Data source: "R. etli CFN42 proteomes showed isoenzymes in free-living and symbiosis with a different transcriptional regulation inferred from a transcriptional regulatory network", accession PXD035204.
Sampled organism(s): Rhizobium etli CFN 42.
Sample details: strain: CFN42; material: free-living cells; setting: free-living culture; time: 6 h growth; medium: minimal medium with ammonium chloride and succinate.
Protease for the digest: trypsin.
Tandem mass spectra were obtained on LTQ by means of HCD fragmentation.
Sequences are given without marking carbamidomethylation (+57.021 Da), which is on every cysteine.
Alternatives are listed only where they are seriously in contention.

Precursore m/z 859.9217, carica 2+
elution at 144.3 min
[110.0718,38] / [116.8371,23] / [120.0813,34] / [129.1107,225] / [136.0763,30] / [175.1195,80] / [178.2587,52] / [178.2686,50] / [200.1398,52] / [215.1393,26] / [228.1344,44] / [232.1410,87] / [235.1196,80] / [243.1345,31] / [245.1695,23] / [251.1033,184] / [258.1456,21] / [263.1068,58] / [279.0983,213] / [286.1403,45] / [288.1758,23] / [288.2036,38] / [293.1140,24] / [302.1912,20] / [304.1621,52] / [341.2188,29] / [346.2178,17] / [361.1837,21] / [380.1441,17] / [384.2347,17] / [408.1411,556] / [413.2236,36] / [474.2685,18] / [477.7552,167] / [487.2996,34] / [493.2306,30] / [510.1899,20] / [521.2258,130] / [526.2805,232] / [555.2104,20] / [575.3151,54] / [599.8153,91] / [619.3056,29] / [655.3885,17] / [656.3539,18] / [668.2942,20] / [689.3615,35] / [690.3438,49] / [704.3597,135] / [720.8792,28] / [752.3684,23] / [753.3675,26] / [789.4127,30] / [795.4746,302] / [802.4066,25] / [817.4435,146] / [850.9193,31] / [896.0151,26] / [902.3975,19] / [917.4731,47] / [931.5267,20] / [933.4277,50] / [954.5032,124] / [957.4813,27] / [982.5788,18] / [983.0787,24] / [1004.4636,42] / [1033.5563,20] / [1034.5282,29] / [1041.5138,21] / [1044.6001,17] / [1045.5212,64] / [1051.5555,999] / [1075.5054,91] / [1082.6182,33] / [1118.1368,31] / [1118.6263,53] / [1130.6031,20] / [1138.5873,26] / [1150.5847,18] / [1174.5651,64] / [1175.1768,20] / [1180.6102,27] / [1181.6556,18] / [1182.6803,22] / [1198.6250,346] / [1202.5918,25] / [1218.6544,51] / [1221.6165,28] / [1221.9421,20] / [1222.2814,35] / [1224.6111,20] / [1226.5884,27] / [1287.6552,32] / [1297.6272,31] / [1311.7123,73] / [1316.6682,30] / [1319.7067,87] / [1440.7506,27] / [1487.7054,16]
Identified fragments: 175.1195 -> y1, 232.1410 -> y2, 361.1837 -> y3, 474.2685 -> y4, 575.3151 -> y5, 704.3597 -> y6, 817.4435 -> y7, 954.5032 -> y8, 477.7552 -> y8++, 1051.5555 -> y9, 526.2805 -> y9++, 1198.6250 -> y10, 599.8153 -> y10++, 1311.7123 -> y11, 656.3539 -> y11++, 1440.7506 -> y12, 720.8792 -> y12++, 802.4066 -> y13++, 279.0983 -> b2, 408.1411 -> b3, 521.2258 -> b4, 668.2942 -> b5, 1487.7054 -> b12, 1034.5282 -> y9-NH3, 1180.6102 -> y10-H2O, 251.1033 -> a2, 380.1441 -> a3, 493.2306 -> a4, 850.9193 -> precursor-H2O++, 215.1393 -> internal TI, 235.1196 -> internal PH, 243.1345 -> internal EI, 293.1140 -> internal YE, 110.0718 -> Imm-H, 120.0813 -> Imm-F, 136.0763 -> Imm-Y
ID: DYEIFPHIETIEGR - 99%
Modifications: none; Precursor mass error: -1.3 ppm; Share of listed intensity explained: 62%; Cleavages seen: 13 of 13; Protein: Glucokinase (glk, Q2KDT9); Protein's organism: Rhizobium etli; Precursor neutral mass: 1717.829 Da; Residues whose order the peaks leave open: none